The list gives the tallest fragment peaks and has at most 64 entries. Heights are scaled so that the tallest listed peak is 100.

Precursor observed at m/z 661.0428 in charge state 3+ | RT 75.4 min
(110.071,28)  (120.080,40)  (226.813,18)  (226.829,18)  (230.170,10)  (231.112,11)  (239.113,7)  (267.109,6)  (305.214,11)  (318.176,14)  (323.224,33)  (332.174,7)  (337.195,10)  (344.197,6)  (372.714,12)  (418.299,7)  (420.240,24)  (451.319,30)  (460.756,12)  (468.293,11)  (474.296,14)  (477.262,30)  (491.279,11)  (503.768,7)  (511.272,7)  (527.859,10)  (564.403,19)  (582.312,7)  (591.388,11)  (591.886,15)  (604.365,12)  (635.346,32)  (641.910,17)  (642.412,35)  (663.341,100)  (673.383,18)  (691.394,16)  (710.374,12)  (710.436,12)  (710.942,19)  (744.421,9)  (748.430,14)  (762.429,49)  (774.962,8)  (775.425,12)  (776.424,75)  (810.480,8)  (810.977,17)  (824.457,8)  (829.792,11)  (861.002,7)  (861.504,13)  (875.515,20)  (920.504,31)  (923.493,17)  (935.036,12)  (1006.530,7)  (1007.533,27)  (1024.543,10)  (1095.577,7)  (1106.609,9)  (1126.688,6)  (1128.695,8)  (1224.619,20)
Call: (+304.21)-DALSALVSPLQAHAQR, probability 99%
Elemental formula: C80[13C]7H146N24[15N]2O26
Theoretical neutral mass: 1980.1077 Da
Share of listed intensity explained: 27%
Neutral mass: 1980.107 Da
Fragment ions:
(110.071,28)(imm(H))  (120.080,40)(?)  (226.813,18)(?)  (226.829,18)(?)  (230.170,10)(?)  (231.112,11)(?)  (239.113,7)(?)  (267.109,6)(?)  (305.214,11)(tag ion)  (318.176,14)(?)  (323.224,33)(?)  (332.174,7)(?)  (337.195,10)(?)  (344.197,6)(?)  (372.714,12)(?)  (418.299,7)(?)  (420.240,24)(b1)  (451.319,30)(?)  (460.756,12)(y8 2+)  (468.293,11)(?)  (474.296,14)(?)  (477.262,30)(?)  (491.279,11)(b2)  (503.768,7)(?)  (511.272,7)(y4)  (527.859,10)(?)  (564.403,19)(?)  (582.312,7)(y5)  (591.388,11)(?)  (591.886,15)(?)  (604.365,12)(b3)  (635.346,32)(?)  (641.910,17)(?)  (642.412,35)(?)  (663.341,100)(?)  (673.383,18)(b4-H2O)  (691.394,16)(b4)  (710.374,12)(y6)  (710.436,12)(?)  (710.942,19)(?)  (744.421,9)(b5-H2O)  (748.430,14)(?)  (762.429,49)(b5)  (774.962,8)(?)  (775.425,12)(?)  (776.424,75)(?)  (810.480,8)(?)  (810.977,17)(?)  (824.457,8)(?)  (829.792,11)(?)  (861.002,7)(?)  (861.504,13)(?)  (875.515,20)(b6)  (920.504,31)(y8)  (923.493,17)(?)  (935.036,12)(?)  (1006.530,7)(?)  (1007.533,27)(y9)  (1024.543,10)(?)  (1095.577,7)(?)  (1106.609,9)(y10)  (1126.688,6)(?)  (1128.695,8)(?)  (1224.619,20)(?)

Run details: Enzymatic digestion was performed using trypsin. Spectra from Orbitrap Fusion Lumos.